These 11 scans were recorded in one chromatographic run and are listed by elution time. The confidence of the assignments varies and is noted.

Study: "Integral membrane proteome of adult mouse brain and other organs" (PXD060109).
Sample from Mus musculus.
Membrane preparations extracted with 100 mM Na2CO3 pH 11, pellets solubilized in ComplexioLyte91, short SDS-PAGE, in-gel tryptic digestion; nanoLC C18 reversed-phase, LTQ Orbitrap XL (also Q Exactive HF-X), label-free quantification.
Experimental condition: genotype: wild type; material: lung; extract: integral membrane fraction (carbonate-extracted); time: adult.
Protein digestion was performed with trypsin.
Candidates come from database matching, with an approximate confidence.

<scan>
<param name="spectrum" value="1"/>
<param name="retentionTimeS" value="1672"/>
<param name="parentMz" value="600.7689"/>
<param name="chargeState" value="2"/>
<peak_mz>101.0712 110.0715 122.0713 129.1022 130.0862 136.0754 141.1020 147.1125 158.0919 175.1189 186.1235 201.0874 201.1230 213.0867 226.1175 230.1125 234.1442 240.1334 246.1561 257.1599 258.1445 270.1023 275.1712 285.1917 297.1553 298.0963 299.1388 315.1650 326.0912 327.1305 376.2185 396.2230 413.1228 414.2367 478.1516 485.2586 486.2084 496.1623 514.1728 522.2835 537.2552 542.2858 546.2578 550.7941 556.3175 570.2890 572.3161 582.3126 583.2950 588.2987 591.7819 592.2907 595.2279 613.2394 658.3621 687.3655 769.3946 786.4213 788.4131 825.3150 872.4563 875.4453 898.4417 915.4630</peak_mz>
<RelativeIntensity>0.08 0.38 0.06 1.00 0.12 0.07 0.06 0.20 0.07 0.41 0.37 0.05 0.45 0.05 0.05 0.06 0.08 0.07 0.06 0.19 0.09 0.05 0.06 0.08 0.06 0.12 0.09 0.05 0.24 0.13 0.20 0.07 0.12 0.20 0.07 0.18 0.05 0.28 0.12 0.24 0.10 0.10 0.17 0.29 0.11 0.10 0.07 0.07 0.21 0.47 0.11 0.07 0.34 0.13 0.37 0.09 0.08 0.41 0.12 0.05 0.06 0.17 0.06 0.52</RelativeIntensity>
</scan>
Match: (fo)-C(cam)HSTVPDTQK (confidence 85%)
Molecular formula: C48H77N15O19S | Matched intensity: 44% | Species: Mus musculus
Annotated peaks:
imm Q: 101.07
imm H: 110.07
y1-H2O+: 129.10
y1-NH3+: 130.09
y1+: 147.11
y2-H2O+: 257.16
y2-NH3+: 258.14
y2+: 275.17
a2+: 298.10
b2+: 326.09
y3+: 376.22
b3+: 413.12
b4-H2O+: 496.16
b4+: 514.17
y5-H2O+: 570.29
y5+: 588.30
b5-H2O+: 595.23
b5+: 613.24
y6+: 687.37
y7+: 788.41
b7+: 825.32
y8+: 875.45

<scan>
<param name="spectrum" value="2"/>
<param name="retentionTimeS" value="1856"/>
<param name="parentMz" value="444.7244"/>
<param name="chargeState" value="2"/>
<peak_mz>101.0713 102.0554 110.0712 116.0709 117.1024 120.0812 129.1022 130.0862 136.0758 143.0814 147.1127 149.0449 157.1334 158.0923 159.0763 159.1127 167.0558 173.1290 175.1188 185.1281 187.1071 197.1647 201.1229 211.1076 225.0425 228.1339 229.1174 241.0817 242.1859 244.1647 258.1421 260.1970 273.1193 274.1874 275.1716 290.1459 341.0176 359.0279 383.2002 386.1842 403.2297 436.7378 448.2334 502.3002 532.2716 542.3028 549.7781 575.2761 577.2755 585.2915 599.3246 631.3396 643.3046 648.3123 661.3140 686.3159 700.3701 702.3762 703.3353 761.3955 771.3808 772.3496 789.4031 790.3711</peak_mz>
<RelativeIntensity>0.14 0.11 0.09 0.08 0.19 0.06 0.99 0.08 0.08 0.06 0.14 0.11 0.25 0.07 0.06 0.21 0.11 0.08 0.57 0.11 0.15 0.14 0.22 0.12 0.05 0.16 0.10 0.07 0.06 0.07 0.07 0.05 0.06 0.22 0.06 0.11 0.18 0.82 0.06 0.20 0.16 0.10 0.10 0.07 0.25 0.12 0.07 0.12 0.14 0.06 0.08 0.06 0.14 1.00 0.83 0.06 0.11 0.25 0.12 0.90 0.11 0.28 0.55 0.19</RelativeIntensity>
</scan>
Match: VQEEIDR (confidence 90%)
Molecular formula: C36H61N11O15 | Matched intensity: 26%
Annotated peaks:
imm Q: 101.07
imm E: 102.06
y1-NH3+: 158.09
y1+: 175.12
b2-NH3+: 211.11
b2+: 228.13
y2-NH3+: 273.12
y2+: 290.15
y6-H2O++: 386.18
y3+: 403.23
y4+: 532.27
y5-H2O+: 643.30
y5+: 661.31
y6-NH3+: 772.35

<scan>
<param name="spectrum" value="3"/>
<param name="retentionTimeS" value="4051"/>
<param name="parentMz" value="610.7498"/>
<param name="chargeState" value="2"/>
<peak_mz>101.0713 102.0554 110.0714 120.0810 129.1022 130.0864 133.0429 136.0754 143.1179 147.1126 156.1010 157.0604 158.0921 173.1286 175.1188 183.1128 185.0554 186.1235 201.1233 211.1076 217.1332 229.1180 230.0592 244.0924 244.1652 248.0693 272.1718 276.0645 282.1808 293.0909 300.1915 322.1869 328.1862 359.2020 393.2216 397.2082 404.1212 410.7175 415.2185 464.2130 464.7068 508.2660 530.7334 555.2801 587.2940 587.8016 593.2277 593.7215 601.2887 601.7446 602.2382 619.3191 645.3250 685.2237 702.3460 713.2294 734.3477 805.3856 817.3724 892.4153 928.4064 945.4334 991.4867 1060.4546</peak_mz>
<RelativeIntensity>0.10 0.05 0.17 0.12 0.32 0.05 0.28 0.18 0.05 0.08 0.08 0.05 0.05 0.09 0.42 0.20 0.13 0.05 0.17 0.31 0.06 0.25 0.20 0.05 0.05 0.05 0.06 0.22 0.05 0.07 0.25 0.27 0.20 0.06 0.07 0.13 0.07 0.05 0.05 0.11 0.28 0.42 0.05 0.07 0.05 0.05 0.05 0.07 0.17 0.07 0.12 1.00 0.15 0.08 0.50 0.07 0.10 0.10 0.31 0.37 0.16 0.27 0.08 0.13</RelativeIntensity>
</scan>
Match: C(cam)DQDGHWFR (confidence 99%)
Molecular formula: C52H69N17O16S | Matched intensity: 45% | Species: Mus musculus
Annotated peaks:
imm Q: 101.07
imm H: 110.07
imm F: 120.08
a1+: 133.04
y1-NH3+: 158.09
y1+: 175.12
DQ internal: 244.09
a2+: 248.07
b2+: 276.06
y2+: 322.19
b3+: 404.12
y7-H2O++: 464.21
y7-NH3++: 464.71
y3+: 508.27
y8++: 530.73
precursor-H2O++: 601.74
precursor-NH3++: 602.24
y4+: 645.33
y5+: 702.35
b6+: 713.23
y6+: 817.37
y7-NH3+: 928.41
y7+: 945.43
y8+: 1060.45

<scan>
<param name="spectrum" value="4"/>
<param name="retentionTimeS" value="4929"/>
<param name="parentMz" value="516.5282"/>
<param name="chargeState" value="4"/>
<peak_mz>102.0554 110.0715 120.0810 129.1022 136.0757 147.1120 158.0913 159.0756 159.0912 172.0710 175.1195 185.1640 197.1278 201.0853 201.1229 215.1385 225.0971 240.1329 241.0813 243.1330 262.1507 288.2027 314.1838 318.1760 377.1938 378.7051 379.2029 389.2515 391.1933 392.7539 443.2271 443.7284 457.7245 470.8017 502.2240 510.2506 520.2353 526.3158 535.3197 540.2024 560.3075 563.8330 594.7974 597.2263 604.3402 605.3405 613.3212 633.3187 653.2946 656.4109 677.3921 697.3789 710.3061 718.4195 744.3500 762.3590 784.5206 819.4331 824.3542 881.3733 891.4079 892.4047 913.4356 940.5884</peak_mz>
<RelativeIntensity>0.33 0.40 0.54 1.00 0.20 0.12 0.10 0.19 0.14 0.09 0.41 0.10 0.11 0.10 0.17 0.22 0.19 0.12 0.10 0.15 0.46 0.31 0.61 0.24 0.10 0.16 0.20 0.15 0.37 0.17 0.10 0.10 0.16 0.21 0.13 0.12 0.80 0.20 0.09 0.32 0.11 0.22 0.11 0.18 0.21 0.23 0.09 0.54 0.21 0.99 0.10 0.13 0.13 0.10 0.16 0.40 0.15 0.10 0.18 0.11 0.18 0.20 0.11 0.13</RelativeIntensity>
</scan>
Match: SHAEDLGNLE(cam)GVKPAVLTR (confidence 50%); alternatively SHAED(cam)LGNLEGVKPAVLTR (confidence 10%); alternatively SHAE(cam)DLGNLEGVKPAVLTR (confidence 5%)
Annotated peaks (first sequence):
imm E: 102.06
imm H: 110.07
y1-NH3+: 158.09
y1+: 175.12
b2+: 225.10
y3+: 389.25
y7++: 392.75
y9++: 470.80
b5+: 540.20
y10++: 563.83
b6+: 653.29
y6+: 656.41
y12++: 677.39
b7+: 710.31
b14-NH3++: 744.35
b8+: 824.35
y9+: 940.59

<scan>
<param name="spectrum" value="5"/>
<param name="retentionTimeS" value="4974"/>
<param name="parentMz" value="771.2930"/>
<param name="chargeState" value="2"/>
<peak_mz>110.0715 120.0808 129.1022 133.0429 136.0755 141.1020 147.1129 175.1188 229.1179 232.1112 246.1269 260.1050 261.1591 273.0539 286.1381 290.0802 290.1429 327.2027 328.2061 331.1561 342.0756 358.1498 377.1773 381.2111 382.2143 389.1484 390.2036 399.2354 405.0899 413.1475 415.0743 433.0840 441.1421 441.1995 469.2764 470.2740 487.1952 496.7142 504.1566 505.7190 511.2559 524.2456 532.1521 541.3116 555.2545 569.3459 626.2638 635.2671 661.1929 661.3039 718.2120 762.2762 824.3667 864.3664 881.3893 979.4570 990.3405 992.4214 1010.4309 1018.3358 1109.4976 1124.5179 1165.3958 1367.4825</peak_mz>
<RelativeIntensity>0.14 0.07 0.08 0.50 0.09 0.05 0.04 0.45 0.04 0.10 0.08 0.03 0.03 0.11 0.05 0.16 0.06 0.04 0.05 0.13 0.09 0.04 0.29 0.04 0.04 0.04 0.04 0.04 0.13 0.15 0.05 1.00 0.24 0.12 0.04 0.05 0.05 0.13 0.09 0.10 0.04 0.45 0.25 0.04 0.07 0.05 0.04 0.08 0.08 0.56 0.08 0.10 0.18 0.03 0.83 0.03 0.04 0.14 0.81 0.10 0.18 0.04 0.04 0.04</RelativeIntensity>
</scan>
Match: C(pyrocam)EC(cam)VEGYHFSDR (confidence 75%)
Annotated peaks:
imm H: 110.07
imm F: 120.08
imm C(cam): 133.04
imm Y: 136.08
y1+: 175.12
VE internal: 229.12
C(cam)V-CO internal: 232.11
C(cam)V internal: 260.11
b2+: 273.05
VEG internal: 286.14
EC(cam) internal: 290.08
y2+: 290.14
GYH internal: 358.15
y3+: 377.18
EC(cam)V internal: 389.15
a3+: 405.09
b3-H2O+: 415.07
b3+: 433.08
y7++: 441.20
EGYH internal: 487.20
y8-H2O++: 496.71
a4+: 504.16
y8++: 505.72
y4+: 524.25
b4+: 532.15
y9++: 555.25
y10-H2O++: 626.26
y10++: 635.27
b5+: 661.19
y5+: 661.30
b6+: 718.21
y6+: 824.37
y7-NH3+: 864.37
y7+: 881.39
a8+: 990.34
y8-H2O+: 992.42
y8+: 1010.43
b8+: 1018.34
y9+: 1109.50
b9+: 1165.40

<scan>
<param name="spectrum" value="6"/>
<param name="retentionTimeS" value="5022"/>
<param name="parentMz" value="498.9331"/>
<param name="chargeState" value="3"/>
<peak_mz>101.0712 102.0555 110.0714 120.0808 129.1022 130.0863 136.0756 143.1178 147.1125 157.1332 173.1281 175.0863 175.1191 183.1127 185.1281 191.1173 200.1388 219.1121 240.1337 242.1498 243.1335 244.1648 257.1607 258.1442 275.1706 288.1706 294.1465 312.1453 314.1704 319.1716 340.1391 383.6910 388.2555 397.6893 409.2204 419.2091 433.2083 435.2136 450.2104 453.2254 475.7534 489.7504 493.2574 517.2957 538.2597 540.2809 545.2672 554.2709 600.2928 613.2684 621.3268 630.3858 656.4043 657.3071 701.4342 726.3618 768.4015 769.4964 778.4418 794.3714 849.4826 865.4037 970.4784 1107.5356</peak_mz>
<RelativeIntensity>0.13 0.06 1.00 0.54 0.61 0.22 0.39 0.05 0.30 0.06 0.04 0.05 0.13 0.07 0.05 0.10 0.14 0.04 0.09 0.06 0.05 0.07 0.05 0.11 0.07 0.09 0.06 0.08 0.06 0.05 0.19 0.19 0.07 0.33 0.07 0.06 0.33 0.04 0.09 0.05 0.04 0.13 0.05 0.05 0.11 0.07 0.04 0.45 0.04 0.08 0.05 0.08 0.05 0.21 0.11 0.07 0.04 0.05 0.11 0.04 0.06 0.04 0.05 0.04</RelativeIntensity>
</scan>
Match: HW(ox)LFGHALEIQK (confidence 60%); alternatively H(ox)WLFGHALEIQK (confidence 10%)
Annotated peaks (first sequence):
imm Q: 101.07
imm E: 102.06
imm H: 110.07
imm F: 120.08
y1-H2O+: 129.10
y1-NH3+: 130.09
y1+: 147.11
AL-CO internal: 157.13
AL internal: 185.13
IQ internal: 242.15
LE internal: 243.13
y2-H2O+: 257.16
y2-NH3+: 258.14
y2+: 275.17
a2+: 312.15
ALE internal: 314.17
b2+: 340.14
y3+: 388.26
b6++: 397.69
b7++: 433.21
b3-H2O+: 435.21
b3+: 453.23
b8++: 489.75
precursor-NH3+++: 493.26
y4+: 517.30
b9-H2O++: 545.27
b9++: 554.27
b4+: 600.29
y5+: 630.39
b5+: 657.31
b6+: 794.37
b7+: 865.40
b9+: 1107.54

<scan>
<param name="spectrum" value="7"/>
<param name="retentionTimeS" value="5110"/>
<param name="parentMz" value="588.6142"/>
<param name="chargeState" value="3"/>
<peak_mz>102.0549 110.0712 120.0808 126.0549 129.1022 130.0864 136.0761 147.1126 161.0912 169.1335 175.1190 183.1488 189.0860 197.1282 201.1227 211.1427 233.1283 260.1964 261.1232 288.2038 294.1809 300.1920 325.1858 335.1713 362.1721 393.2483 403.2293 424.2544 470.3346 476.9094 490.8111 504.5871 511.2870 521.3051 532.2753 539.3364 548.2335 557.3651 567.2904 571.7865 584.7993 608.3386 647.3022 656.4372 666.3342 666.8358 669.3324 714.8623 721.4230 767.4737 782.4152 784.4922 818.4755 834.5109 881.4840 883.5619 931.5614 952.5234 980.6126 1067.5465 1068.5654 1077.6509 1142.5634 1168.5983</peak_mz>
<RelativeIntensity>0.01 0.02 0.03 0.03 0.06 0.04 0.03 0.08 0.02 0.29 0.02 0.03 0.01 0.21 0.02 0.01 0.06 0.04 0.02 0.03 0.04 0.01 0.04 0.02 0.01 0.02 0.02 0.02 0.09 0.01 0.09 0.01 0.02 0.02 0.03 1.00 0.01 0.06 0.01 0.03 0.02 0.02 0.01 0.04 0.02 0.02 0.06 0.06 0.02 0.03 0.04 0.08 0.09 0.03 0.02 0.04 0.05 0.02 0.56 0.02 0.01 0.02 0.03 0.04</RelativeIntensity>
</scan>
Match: TSM(ox)PYTDAVIHEVQ(deam)R (confidence 85%)
Molecular formula: C75H118N20O27S | Matched intensity: 13% | Species: Mus musculus
Annotated peaks:
imm E: 102.05
imm H: 110.07
imm Y: 136.08
a2+: 161.09
y1+: 175.12
b2+: 189.09
y5++: 335.17
y3+: 403.23
y12+++: 476.91
y4+: 532.28
y10++: 584.80
y11++: 666.33
y11++ 13C: 666.84
y5+: 669.33
y12++: 714.86
y6+: 782.42
y7+: 881.48
y8+: 952.52
y9+: 1067.55
y10+: 1168.60

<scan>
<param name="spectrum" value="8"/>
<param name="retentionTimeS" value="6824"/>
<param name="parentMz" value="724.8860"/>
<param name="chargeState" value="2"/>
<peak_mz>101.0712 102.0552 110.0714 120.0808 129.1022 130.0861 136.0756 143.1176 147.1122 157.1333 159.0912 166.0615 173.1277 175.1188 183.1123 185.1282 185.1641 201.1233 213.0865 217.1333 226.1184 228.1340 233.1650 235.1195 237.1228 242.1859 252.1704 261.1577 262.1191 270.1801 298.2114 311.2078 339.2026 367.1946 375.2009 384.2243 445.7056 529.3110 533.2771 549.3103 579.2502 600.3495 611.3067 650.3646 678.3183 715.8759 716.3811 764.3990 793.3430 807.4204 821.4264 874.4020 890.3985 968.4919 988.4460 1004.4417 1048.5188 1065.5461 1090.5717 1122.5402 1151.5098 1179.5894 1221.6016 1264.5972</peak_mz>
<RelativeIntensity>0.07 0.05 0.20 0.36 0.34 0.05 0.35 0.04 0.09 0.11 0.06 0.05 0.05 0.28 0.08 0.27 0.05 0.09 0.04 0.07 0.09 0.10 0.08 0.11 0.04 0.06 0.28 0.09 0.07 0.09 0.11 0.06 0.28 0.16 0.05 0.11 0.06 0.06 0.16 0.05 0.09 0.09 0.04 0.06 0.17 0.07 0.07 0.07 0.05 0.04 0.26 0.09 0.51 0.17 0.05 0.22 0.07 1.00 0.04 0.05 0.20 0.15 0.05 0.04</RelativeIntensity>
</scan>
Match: (fo)-KLNPFGNTFLNR (confidence 25%); alternatively K(fo)LNPFGNTFLNR (confidence 10%)
Annotated peaks (first sequence):
imm F: 120.08
a1+: 129.10
y1+: 175.12
LN internal: 228.13
FL-CO internal: 233.17
a2+: 242.19
b2-H2O+: 252.17
FL internal: 261.16
b2+: 270.18
b3-NH3+: 367.19
FLN internal: 375.20
b3+: 384.22
y9++: 533.28
y4+: 549.31
y5+: 650.36
precursor-H2O++: 715.88
precursor-H2O++ 13C: 716.38
y6+: 764.40
y7+: 821.43
y8+: 968.49
y9-NH3+: 1048.52
y9+: 1065.55
y10+: 1179.59

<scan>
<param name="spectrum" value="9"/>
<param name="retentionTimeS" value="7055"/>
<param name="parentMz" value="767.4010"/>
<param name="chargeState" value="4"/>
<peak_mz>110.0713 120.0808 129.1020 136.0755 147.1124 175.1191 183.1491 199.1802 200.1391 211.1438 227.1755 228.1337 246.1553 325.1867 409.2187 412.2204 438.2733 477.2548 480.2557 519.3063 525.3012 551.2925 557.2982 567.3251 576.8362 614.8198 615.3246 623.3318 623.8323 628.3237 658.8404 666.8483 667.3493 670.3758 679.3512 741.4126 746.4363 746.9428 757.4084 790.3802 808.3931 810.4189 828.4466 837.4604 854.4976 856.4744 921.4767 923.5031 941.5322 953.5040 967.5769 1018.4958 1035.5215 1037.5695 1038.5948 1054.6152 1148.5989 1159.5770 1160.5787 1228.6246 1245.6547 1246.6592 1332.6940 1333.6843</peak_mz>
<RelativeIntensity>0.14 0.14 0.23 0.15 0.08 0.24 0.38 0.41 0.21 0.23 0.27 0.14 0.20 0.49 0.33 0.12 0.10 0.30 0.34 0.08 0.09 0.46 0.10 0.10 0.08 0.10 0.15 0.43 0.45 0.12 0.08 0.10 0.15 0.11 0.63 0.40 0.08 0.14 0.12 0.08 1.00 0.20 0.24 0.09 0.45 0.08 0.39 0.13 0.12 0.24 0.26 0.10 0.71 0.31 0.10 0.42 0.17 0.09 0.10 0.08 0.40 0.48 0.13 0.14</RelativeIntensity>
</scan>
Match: LLSHC(cam)LLVTLASHHPADFTP(ox)AVHASLDK (confidence 25%); alternatively LLSHC(cam)LLVTLASHHPADFTPAVH(ox)ASLDK (confidence 10%)
Annotated peaks (first sequence):
imm H: 110.07
imm F: 120.08
y1-H2O+: 129.10
y1+: 147.11
a2+: 199.18
b2+: 227.18
y8-NH3++: 412.22
y9++: 477.25
b7+: 837.46
y9+: 953.50
b9+: 1037.57

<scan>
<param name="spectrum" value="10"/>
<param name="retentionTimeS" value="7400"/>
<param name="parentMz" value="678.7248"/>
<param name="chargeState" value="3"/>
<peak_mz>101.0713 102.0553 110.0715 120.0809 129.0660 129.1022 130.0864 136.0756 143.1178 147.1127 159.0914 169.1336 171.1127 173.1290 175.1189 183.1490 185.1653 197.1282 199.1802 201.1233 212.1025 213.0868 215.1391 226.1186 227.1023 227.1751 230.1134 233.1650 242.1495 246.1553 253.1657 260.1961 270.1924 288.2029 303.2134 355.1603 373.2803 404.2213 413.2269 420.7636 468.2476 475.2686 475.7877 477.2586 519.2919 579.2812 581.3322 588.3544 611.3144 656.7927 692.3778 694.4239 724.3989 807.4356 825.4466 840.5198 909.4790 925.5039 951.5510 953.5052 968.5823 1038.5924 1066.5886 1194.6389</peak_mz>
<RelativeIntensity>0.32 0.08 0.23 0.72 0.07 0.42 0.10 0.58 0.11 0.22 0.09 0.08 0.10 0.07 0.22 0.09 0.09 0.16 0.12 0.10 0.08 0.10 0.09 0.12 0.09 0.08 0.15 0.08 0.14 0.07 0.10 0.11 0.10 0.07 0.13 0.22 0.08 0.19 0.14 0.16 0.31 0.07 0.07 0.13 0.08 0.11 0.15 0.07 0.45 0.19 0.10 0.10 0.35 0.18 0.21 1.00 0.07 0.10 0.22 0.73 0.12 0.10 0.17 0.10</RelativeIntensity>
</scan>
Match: LRPEDITQIQPQQ(deam)LLLK (confidence 50%); alternatively LRPEDITQIQPQ(deam)QLLLK (confidence 45%)
Species: Mus musculus
Annotated peaks (first sequence):
imm Q: 101.07
imm E: 102.06
y1-H2O+: 129.10
y1-NH3+: 130.09
y1+: 147.11
b3-H2O++: 175.12
IT-H2O internal: 197.13
LL-CO internal: 199.18
TQ-H2O internal: 212.10
IT internal: 215.14
QP internal: 226.12
PE internal: 227.10
LL internal: 227.18
TQ internal: 230.11
QI internal: 242.15
b2-NH3+: 253.17
y2+: 260.20
b2+: 270.19
PQQ(deam) internal: 355.16
y3+: 373.28
b7-H2O++: 404.22
b7++: 413.23
y7++: 420.76
b8-H2O++: 468.25
b8++: 477.26
PQQ(deam)LL internal: 581.33
b5+: 611.31
b6+: 724.40
b7-H2O+: 807.44
b7+: 825.45
y7+: 840.52
a8+: 925.50
y8-NH3+: 951.55
b8+: 953.51
y8+: 968.58
a9+: 1038.59
b9+: 1066.59
b10+: 1194.64

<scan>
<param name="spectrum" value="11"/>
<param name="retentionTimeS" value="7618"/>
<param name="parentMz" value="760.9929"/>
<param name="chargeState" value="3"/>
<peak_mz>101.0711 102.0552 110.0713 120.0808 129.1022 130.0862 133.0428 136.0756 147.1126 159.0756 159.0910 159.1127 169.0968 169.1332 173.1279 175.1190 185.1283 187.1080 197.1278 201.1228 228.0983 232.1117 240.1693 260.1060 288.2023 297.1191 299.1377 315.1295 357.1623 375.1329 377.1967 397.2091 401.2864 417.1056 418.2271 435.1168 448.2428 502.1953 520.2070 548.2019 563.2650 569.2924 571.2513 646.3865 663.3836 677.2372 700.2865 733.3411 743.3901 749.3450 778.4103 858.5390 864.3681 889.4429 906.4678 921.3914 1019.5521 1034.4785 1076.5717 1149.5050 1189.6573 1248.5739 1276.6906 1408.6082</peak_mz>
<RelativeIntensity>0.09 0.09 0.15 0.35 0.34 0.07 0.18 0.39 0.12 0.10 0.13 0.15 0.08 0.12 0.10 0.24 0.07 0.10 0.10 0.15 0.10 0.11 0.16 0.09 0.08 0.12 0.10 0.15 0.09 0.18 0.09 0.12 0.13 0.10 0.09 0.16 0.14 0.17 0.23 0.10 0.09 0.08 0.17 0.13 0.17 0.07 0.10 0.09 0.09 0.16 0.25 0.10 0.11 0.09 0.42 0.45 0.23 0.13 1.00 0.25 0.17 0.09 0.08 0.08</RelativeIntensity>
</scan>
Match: EC(triox)PGIEPVC(cam)VDLGDWDATEK (confidence 85%)
Molecular formula: C95H145N23O38S2 | Matched intensity: 35% | Species: Mus musculus
Annotated peaks:
a1+: 102.06
y1-H2O+: 129.10
y1-NH3+: 130.09
imm C(cam): 133.04
y1+: 147.11
imm W: 159.09
C(cam)VD internal: 375.13
PGIE internal: 397.21
b4-H2O+: 417.11
b4+: 435.12
y4+: 448.24
a5+: 520.21
b5+: 548.20
y5+: 563.27
PVC(cam)VD internal: 571.25
b6+: 677.24
y6+: 749.35
y7+: 864.37
y8+: 921.39
y9+: 1034.48
y10+: 1149.51
y11+: 1248.57
y12+: 1408.61